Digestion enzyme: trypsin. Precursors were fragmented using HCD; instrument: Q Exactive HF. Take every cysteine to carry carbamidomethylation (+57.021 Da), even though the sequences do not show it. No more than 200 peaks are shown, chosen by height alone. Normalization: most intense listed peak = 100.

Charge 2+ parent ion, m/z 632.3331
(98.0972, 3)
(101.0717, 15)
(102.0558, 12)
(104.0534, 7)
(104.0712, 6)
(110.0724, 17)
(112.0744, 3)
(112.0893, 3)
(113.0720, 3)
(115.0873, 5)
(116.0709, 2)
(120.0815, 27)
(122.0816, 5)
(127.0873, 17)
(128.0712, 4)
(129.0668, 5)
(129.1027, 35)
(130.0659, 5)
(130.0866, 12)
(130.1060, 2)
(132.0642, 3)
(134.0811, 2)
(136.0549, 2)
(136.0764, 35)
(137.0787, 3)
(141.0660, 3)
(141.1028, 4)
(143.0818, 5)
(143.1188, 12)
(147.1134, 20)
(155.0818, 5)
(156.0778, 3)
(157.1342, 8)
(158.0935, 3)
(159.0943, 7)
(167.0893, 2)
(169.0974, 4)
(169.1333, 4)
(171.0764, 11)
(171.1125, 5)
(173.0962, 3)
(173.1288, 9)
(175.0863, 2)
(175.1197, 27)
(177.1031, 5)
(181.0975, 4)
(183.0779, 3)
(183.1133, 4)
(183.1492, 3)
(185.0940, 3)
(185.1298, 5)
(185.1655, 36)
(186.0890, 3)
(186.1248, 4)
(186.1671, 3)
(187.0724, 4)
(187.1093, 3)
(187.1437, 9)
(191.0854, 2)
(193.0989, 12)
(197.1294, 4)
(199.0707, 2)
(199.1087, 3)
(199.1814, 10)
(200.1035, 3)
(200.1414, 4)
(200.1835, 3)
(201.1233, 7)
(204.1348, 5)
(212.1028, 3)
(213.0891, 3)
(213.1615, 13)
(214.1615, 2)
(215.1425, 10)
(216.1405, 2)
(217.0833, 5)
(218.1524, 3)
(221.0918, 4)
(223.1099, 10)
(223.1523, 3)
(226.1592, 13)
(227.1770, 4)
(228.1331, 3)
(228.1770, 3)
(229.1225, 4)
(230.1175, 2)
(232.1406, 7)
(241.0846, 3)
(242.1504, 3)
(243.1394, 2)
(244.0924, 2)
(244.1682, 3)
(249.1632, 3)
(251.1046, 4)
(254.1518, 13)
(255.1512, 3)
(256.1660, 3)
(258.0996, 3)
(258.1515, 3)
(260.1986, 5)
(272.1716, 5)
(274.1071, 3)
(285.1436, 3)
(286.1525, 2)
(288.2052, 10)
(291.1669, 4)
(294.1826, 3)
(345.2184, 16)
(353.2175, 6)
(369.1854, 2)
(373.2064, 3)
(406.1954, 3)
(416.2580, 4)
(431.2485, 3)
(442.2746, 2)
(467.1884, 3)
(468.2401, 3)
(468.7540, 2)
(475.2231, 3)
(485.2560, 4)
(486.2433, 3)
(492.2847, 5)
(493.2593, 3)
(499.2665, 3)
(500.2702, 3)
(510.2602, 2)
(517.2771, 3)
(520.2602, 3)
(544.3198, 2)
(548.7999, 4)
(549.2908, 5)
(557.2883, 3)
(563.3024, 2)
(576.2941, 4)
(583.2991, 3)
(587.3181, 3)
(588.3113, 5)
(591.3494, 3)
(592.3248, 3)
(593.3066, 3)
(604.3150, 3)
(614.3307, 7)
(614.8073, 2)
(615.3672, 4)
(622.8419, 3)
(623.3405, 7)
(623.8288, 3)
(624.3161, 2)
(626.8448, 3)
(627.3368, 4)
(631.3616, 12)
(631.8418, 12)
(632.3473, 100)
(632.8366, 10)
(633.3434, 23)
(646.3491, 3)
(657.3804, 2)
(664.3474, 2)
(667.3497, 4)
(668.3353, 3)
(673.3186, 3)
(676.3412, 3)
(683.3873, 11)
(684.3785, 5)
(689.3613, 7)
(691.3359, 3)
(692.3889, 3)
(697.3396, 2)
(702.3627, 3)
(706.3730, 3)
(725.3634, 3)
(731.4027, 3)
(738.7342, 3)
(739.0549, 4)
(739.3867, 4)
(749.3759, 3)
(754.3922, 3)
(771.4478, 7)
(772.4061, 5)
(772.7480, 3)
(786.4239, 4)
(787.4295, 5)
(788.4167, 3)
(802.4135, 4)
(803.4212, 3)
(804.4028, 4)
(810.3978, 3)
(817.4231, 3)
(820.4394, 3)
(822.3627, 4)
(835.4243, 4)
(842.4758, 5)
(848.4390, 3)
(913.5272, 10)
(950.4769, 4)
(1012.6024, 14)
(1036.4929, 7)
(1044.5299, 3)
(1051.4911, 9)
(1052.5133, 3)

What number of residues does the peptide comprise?
11 amino acid residues.

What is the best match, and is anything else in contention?
LVTDEDVFPTK [almost certain, 99%]

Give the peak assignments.
  147.1134 y1
  345.2184 y3
  492.2847 y4
  591.3494 y5
  706.3730 y6
  835.4243 y7
  1051.4911 y9
  213.1615 b2
  673.3186 b6
  129.1027 y1-H2O
  130.0866 y1-NH3
  689.3613 y6-NH3
  817.4231 y7-H2O
  185.1655 a2
  102.0558 immonium E
  120.0815 immonium F
  130.1060 y1-H2O isotope
  186.1671 a2 isotope

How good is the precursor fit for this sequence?
m/z calculated: 632.3270. Resulting error: +9.7 ppm.

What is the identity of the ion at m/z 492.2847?
m/z 492.2847 = y4; the last 4 residues (FPTK), charge 1+.